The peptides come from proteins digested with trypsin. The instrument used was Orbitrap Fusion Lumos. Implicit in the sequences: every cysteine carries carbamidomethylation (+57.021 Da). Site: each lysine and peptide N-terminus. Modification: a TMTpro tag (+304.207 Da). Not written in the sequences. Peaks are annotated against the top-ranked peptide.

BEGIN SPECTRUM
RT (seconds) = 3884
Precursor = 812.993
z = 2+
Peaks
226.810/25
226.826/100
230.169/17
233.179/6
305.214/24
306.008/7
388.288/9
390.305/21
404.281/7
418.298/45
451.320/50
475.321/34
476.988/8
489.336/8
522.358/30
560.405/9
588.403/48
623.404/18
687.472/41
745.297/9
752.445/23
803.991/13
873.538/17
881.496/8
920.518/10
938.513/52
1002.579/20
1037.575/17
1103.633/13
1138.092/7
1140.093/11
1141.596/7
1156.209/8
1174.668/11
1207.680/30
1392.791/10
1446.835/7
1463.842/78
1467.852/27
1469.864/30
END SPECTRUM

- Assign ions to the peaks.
    451.32 y1 +K
  522.36 y2 +A
  623.40 y3 +T
  752.45 y4 +E
  881.50 y5 +E
  938.51 y6 +G
  1037.58 y7 +V
  1207.68 y9 +GL
  418.30 b1 +I
  475.32 b2 +G
  588.40 b3 +L
  687.47 b4 +V
  873.54 b6 +GE
  1002.58 b7 +E
  1103.63 b8 +T
  1174.67 b9 +A
  390.31 a1
  560.41 a3
  803.99 parent-H2O++
  305.21 intact tag

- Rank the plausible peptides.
  IGLVGEETAK
Match confidence: 99%